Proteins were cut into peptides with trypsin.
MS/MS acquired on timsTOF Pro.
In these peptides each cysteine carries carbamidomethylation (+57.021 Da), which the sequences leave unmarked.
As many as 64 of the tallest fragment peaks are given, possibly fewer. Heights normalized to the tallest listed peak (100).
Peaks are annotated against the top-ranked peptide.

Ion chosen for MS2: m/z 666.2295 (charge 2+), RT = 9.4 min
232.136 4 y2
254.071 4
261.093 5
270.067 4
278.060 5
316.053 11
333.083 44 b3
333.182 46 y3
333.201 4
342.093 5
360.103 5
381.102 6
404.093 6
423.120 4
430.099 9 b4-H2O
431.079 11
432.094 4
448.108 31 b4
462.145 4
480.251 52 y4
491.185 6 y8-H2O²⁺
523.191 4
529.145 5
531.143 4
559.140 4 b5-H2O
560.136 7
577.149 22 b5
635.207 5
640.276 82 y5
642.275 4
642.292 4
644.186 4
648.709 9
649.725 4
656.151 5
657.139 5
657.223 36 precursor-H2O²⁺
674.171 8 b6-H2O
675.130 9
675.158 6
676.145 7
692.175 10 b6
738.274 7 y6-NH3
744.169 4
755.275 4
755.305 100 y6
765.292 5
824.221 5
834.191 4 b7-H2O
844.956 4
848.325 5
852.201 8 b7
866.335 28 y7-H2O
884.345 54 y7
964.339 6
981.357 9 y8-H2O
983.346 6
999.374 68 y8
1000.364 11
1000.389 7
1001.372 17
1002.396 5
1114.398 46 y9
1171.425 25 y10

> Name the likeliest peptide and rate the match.
CGDDEDCFTGR
Chance of being right: 0.99

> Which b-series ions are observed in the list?
b3, b4, b5, b6 and b7.

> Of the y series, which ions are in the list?
y2, y3, y4, y5, y6, y7, y8, y9 and y10.